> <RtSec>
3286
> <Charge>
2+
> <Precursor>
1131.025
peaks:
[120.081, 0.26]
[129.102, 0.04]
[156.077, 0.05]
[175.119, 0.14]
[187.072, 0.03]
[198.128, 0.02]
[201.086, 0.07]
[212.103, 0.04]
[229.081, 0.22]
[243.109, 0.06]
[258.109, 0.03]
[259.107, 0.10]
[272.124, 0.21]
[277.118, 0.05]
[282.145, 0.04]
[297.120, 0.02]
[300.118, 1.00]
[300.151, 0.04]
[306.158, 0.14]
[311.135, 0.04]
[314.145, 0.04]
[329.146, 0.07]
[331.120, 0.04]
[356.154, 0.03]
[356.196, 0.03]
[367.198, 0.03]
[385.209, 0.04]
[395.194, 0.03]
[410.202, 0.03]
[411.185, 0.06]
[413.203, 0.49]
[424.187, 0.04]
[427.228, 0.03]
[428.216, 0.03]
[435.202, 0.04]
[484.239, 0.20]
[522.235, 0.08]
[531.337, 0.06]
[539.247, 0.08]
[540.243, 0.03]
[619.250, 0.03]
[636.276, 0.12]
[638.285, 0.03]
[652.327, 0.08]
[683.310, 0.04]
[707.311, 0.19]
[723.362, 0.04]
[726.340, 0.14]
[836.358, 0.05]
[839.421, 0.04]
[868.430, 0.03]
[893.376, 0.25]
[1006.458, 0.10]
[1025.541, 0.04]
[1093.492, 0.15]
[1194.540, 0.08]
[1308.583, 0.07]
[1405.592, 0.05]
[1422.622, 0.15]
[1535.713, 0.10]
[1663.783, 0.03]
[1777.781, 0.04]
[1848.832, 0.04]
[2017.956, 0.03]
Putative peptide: (ac)-ADALANQLNNTSLGEANSEMR
Confidence: firm, 99%
Molecular formula: C90H149N29O37S | Calculated monoisotopic mass: 2260.0390 Da | Matched intensity: 74% | Bond coverage: 18 of 20 | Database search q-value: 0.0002 | Observed mass: 2260.035 Da
Fragment assignments: y1+ (175.119) | y2+ (306.158) | y3+ (435.202) | y4+ (522.235) | y5+ (636.276) | y6+ (707.311) | y7+ (836.358) | y8+ (893.376) | y9+ (1006.458) | y10+ (1093.492) | y11+ (1194.540) | y12+ (1308.583) | y13+ (1422.622) | y14+ (1535.713) | y17+ (1848.832) | b2+ (229.081) | b3+ (300.118) | b4+ (413.203) | b5+ (484.239) | b7+ (726.340) | b8+ (839.421) | y5-NH3+ (619.250) | y13-NH3+ (1405.592) | b4-H2O+ (395.194) | a2+ (201.086) | a3+ (272.124) | a4+ (385.209) | int DA (187.072) | int NQ (243.109) | int GEA (258.109) | int ANQ (314.145) | int LANQ (427.228)

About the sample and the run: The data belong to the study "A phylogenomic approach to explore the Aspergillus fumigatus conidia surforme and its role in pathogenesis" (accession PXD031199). Sample details: material: conidial surface peptides (trypsin shaving); medium: potato dextrose agar. Digest: trypsin. Measurements were performed with Q Exactive HF as the instrument.